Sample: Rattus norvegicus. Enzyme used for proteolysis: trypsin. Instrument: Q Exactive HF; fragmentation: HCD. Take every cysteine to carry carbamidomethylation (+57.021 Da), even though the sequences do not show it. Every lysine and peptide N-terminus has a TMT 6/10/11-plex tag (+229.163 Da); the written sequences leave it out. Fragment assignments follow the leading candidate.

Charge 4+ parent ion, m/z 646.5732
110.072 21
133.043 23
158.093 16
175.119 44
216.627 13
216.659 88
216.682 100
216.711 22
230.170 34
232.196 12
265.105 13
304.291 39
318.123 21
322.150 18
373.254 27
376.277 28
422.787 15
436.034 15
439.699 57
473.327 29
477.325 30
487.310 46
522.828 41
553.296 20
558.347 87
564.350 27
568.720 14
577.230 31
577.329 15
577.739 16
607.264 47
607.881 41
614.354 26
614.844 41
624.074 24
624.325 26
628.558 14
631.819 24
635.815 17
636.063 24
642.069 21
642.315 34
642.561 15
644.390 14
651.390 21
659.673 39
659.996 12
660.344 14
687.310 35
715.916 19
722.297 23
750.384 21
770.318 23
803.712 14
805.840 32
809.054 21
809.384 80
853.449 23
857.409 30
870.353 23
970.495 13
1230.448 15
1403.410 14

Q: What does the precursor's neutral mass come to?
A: Multiplying (m/z − 1.00728) by 4 gives a neutral mass of 2582.264 Da.

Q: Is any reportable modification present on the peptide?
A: Negative.

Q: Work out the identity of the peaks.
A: 558.347: b7^2+, 439.699: y7^2+, 607.264: y5, 487.310: b5^2+, 175.119: y1, 607.881: b8^2+, 522.828: b6^2+, 659.673: b14^3+, 230.170: cleaved tag, 642.315: parent-17^4+, 805.840: y14^2+, 577.230: y9^2+, 373.254: b3^2+, 770.318: y13^2+, 133.043: imm. C(cam), 722.297: y6, 853.449: b12^2+, 870.353: y15^2+, 651.390: b9^2+, 642.069: parent-18^4+, 750.384: b17^3+, 318.123: y2-17, 715.916: b10^2+, 158.093: y1-17, 642.561: parent-17^4+ 13C, 422.787: b4^2+, 568.720: y9-17^2+

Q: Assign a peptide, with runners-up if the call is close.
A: KGTVEAAVSECDRDSGQCR
Conf.: very strong

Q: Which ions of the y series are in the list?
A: y1, y5, y6, y7, y9, y13, y14 and y15.